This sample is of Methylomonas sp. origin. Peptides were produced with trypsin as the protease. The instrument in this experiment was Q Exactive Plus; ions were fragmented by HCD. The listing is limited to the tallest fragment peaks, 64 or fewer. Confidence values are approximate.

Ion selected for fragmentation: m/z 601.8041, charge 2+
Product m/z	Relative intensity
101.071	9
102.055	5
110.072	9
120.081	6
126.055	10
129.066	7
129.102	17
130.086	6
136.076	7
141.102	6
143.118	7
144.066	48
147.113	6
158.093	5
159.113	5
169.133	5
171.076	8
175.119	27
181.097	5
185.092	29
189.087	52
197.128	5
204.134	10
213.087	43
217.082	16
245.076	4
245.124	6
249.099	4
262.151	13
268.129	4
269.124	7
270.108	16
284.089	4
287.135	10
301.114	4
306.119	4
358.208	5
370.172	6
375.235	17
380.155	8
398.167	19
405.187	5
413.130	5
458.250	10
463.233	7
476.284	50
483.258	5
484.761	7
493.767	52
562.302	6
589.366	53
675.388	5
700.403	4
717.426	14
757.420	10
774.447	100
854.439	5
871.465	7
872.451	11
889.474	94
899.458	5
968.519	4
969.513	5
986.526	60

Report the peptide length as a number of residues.
Residues: 11.

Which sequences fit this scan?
{"DTPDGQLTLSR": 0.99}

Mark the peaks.
774.45 is y7, 889.47 is y8, 986.53 is y9, 589.37 is y5, 493.77 is y9^2, 189.09 is a2, 476.28 is y4, 213.09 is internal PD, 185.09 is internal PD-CO, 175.12 is y1, 398.17 is internal PDGQ, 375.24 is y3, 217.08 is b2, 270.11 is internal PDG, 717.43 is y6, 262.15 is y2, 872.45 is y8-NH3, 757.42 is y7-NH3, 101.07 is Q immonium, 871.47 is y8-H2O, 484.76 is y9-H2O^2, 245.12 is y2-NH3, 158.09 is y1-NH3, 358.21 is y3-NH3, 968.52 is y9-H2O, 301.11 is internal DGQ, 700.40 is y6-NH3